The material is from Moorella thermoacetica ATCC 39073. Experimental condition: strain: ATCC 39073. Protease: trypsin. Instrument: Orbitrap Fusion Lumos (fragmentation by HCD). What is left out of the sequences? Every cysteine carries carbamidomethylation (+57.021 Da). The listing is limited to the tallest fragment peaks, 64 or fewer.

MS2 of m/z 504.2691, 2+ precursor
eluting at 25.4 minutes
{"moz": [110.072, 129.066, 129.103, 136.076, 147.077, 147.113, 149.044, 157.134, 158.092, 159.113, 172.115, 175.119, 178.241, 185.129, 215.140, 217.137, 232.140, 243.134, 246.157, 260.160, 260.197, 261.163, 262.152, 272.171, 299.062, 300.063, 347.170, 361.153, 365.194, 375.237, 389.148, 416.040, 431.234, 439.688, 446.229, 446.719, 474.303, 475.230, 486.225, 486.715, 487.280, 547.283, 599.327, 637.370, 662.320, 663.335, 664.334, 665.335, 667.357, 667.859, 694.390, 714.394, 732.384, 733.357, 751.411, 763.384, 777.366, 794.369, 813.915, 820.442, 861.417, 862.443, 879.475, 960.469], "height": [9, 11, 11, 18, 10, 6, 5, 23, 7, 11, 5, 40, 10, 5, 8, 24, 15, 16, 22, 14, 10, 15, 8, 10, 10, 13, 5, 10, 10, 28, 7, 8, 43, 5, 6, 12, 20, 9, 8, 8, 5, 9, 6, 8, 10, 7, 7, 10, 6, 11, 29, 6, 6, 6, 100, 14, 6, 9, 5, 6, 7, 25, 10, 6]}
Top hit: GAQGGYVLSR
Conf.: 99%
Mods: none | Formula: C43H70N14O14 | Precursor mass error: +4.0 ppm | Matched intensity: 42% | Backbone bonds with an ion: 8 of 9 | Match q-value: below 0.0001 | Protein match: Transcriptional regulator, BadM/Rrf2 family (Moth_1653, Q2RHY4) | Protein positions: 60-69 | Protein's organism: Moorella thermoacetica | Residues the ladder does not order: G1-A2
Peak annotations: {"y1": 175.12, "y2": 262.15, "y3": 375.24, "y4": 474.30, "y5": 637.37, "y6": 694.39, "y7": 751.41, "y8": 879.48, "b2": 129.07, "y1-NH3": 158.09, "y8-NH3": 862.44, "y8-H2O++": 431.23, "Y immonium": 136.08}